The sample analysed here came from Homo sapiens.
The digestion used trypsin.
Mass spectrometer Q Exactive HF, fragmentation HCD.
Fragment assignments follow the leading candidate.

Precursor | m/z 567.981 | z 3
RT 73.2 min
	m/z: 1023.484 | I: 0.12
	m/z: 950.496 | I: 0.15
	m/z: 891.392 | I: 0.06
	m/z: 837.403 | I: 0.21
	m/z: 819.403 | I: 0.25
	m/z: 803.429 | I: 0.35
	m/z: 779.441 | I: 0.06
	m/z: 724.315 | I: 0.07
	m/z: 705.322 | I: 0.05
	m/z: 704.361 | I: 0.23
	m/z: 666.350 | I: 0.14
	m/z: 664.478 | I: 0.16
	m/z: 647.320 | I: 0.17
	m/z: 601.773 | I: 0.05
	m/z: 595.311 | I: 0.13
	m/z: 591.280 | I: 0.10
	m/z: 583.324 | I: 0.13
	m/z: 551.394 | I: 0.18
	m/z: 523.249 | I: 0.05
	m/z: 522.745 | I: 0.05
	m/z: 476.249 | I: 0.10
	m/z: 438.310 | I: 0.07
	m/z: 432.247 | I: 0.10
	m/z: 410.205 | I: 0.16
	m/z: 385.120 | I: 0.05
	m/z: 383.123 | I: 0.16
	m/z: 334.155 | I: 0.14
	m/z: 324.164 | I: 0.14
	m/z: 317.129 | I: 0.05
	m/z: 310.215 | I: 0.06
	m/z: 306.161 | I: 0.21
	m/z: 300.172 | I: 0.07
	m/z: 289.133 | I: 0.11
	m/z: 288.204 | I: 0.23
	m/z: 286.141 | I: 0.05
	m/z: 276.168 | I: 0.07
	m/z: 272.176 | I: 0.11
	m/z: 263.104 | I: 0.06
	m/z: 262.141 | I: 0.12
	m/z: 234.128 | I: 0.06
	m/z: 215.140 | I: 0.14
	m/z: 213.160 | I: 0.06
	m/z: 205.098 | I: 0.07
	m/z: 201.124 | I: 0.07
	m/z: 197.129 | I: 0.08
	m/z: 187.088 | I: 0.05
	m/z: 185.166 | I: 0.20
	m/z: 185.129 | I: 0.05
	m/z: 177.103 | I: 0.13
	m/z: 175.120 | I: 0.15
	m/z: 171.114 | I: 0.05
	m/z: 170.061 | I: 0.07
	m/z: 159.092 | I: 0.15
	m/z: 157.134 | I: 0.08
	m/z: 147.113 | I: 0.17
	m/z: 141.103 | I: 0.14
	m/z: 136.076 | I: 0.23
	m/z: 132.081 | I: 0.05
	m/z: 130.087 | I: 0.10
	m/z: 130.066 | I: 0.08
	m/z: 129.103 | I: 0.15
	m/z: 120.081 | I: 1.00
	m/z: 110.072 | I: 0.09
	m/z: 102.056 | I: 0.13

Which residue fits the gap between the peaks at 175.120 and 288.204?
Here the gap is 113.084, a match for leucine or isoleucine (L/I) with its residue mass of 113.084.

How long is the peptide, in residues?
14 residues.

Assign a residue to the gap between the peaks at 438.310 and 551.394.
The spacing comes out at 113.084. That corresponds to leucine or isoleucine (L/I), residue mass 113.084.

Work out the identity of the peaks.
175.120	y1 +R
288.204	y2 +I
647.320	y5 +PM[+15.9949]D
324.164	y5^2
891.392	y7 +DE
438.310	b4
551.394	b5 +I
664.478	b6 +I
583.324	y5-CH4SO
310.215	internal PVI
102.056	imm. E
120.081	imm. F

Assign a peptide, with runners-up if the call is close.
KPVIIIFDEPM[+15.9949]DIR
Estimated confidence: 99%
Probable co-eluting peptide: WFVLDAETR, charge 2, m/z 568.79; its peaks: y2 276.168, b2 334.155, y4 476.249, y5 591.280, y6 704.361, y7 803.429, y8 950.496